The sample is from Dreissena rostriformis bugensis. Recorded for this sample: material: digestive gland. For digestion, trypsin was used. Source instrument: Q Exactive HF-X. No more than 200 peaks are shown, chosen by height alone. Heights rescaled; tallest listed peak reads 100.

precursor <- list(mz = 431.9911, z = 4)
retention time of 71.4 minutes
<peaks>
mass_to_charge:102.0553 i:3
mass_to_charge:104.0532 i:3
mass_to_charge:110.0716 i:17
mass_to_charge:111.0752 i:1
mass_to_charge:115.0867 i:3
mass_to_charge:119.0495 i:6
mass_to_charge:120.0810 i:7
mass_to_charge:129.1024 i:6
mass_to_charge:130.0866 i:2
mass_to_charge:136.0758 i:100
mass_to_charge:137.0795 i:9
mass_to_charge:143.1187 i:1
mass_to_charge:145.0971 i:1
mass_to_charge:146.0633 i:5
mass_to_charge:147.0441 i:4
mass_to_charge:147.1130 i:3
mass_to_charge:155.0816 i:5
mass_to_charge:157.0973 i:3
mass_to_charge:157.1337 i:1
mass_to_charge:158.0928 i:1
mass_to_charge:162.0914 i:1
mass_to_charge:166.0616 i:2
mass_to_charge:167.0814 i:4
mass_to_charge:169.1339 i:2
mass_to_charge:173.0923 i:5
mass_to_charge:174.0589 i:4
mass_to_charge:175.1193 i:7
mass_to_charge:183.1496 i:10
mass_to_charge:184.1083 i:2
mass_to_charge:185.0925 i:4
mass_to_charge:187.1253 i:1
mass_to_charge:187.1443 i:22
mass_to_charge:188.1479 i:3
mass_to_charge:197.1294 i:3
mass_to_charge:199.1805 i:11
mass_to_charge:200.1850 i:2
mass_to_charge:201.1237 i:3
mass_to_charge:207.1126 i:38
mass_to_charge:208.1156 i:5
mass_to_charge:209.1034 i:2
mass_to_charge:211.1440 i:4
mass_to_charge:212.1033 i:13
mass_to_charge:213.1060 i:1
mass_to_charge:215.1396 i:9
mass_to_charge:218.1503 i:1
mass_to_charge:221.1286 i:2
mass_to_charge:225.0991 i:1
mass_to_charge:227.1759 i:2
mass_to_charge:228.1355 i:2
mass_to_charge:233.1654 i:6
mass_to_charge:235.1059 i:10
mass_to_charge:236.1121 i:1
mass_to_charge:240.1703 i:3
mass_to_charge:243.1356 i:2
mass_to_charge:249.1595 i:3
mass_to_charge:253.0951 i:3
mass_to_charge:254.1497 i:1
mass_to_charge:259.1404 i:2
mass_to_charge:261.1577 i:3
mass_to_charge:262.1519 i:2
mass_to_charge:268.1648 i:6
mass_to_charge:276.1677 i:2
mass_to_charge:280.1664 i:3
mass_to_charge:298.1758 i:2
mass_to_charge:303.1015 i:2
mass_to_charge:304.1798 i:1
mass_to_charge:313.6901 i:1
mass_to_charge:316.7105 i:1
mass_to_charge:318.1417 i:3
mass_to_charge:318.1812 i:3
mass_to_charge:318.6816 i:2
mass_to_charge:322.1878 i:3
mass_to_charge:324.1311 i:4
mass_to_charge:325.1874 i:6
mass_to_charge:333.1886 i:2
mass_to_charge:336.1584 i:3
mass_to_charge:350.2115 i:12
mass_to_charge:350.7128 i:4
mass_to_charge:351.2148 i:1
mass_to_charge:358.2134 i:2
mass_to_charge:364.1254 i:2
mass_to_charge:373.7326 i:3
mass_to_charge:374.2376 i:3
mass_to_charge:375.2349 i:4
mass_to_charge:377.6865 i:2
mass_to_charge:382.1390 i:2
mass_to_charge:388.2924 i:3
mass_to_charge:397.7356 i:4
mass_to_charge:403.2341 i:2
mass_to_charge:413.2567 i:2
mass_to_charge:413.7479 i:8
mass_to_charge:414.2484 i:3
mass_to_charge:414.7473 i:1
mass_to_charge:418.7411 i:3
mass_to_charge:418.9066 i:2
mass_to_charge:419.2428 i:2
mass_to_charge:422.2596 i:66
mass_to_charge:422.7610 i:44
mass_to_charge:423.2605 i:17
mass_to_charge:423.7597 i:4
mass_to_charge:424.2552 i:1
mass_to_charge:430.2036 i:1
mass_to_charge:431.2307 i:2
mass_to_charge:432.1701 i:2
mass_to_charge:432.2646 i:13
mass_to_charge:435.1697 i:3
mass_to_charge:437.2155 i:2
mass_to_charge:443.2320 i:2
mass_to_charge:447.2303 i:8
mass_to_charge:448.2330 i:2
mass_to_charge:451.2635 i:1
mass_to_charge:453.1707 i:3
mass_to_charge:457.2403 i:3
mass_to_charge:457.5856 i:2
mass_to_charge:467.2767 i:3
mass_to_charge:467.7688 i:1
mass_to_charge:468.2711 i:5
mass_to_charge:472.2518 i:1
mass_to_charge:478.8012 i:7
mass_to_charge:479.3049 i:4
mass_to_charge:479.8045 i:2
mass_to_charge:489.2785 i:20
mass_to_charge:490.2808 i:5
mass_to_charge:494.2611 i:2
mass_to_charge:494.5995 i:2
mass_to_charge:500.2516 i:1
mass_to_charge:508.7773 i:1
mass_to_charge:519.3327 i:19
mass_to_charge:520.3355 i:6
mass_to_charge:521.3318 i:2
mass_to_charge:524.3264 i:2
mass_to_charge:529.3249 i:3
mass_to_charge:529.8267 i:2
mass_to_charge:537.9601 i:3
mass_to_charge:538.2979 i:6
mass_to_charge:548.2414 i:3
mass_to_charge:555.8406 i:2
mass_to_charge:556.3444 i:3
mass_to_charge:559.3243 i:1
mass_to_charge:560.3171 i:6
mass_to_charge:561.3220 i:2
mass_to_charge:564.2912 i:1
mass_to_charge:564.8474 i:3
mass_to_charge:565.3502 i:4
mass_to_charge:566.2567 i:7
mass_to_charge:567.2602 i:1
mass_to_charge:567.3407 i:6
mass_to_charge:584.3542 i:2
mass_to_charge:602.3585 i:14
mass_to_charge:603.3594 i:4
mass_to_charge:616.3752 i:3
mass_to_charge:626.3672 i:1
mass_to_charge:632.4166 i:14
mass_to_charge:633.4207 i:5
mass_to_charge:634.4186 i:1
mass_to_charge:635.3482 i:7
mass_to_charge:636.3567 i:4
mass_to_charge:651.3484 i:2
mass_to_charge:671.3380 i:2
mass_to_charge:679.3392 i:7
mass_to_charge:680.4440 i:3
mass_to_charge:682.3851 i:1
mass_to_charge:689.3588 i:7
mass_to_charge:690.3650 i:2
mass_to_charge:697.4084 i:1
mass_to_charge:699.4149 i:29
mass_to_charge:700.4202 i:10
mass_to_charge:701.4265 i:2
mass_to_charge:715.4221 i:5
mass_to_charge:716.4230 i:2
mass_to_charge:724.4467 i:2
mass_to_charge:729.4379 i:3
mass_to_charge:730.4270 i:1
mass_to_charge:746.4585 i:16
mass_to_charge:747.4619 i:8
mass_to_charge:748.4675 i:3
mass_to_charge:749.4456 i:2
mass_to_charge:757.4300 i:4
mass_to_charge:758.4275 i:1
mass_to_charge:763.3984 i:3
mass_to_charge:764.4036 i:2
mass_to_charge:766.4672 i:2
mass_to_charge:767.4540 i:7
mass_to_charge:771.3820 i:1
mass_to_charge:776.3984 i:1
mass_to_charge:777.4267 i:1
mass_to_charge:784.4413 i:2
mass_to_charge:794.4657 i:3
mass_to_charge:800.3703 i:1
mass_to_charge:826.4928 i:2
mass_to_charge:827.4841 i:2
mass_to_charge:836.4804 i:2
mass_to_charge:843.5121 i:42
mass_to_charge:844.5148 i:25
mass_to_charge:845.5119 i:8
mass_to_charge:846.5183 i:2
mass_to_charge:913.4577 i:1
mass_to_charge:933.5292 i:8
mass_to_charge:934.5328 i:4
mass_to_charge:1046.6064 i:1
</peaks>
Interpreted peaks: y1 (175.1193), y2 (276.1677), y3 (375.2349), y4 (489.2785), y5 (602.3585), y6 (699.4149), y6^2+ (350.2115), y7 (836.4804), y7^2+ (418.7411), y8 (933.5292), y9 (1046.6064), y10^2+ (559.3243), y11^3+ (418.9066), y14^3+ (537.9601), b2 (227.1759), b6 (679.3392), y1-NH3 (158.0928), y2-NH3 (259.1404), y3-NH3 (358.2134), y4-NH3 (472.2518), y5-H2O (584.3542), y6-NH3 (682.3851), a2 (199.1805), a6 (651.3484), immonium E (102.0553), immonium H (110.0716), immonium H isotope (111.0752), a2 isotope (200.1850), y6^2+ isotope (350.7128), y6^2+ 2nd isotope (351.2148), y11^3+ isotope (419.2428), y4 isotope (490.2808), y5 isotope (603.3594), y6 isotope (700.4202), y6 2nd isotope (701.4265), y8 isotope (934.5328)
Candidate peptides:
1) LLEDHALPHPINVTR (confidence 99%)
Modifications: none
Precursor mass error: -1.0 ppm
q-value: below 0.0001
Neutral mass: 1723.935 Da